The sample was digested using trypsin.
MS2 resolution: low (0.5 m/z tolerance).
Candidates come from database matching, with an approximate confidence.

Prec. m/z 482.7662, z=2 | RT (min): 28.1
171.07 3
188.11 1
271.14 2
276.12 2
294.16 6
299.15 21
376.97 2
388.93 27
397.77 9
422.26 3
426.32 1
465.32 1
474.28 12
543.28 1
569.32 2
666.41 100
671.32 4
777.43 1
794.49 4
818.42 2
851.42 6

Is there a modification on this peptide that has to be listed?
No.

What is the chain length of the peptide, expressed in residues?
Residue count: 8.

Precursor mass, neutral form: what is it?
With 1.00728 as the proton mass, (m/z − 1.00728) × 2 = 963.518 Da.

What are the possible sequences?
LGQPFQFK 99%

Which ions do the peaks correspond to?
666.41,y5
299.15,b3
397.77,y6 2+
294.16,y2
851.42,y7
671.32,b6
794.49,y6
171.07,b2
422.26,y3
818.42,b7
271.14,a3
276.12,y2-H2O
569.32,y4
777.43,y6-NH3
543.28,b5

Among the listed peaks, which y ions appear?
y2, y3, y4, y5, y6 and y7.

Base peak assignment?
The signal at m/z 666.41 corresponds to y5, namely the last 5 residues (PFQFK), charge 1+.